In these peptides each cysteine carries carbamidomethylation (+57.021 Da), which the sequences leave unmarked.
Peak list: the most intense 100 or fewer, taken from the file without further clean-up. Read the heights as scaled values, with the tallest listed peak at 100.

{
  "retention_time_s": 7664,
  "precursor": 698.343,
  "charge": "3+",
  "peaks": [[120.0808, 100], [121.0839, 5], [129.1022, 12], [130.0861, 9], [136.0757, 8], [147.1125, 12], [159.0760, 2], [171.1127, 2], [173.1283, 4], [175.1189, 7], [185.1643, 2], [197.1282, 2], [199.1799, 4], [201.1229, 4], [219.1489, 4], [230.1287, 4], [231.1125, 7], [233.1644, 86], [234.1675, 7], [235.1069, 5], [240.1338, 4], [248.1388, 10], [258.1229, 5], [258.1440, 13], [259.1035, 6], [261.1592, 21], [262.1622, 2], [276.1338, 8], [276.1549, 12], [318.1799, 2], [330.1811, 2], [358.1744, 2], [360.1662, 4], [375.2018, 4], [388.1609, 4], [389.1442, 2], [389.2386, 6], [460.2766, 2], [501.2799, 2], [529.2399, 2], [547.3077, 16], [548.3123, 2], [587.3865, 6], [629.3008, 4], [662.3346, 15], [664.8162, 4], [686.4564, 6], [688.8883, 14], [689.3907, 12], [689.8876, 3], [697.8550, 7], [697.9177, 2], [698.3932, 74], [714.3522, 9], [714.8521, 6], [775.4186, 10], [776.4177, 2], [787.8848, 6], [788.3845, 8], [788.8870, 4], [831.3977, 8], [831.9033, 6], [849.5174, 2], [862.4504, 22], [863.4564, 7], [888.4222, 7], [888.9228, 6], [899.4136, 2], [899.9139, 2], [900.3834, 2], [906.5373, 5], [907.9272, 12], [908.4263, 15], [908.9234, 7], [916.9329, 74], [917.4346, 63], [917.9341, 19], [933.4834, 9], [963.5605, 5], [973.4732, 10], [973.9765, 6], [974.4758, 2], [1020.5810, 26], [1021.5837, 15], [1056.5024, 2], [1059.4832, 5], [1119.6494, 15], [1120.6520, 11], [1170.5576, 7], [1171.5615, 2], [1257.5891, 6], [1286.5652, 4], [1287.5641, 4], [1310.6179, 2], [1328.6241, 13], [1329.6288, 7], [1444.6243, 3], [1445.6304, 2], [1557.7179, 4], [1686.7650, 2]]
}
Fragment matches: none made
Assignment: no confident match
Precursor neutral mass: 2092.007 Da

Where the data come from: Sample conditions: organism: microbial mat metagenome (Epsilon- and Gammaproteobacteria); material: filamentous microbial biofilm; setting: shallow-water marine gas vent, about 3 m depth; extract: total protein, Laemmli buffer and urea, in-gel trypsin digest; method: label-free nanoLC-MS/MS, C18, Q Exactive HF, data-dependent acquisition. Protease used: trypsin.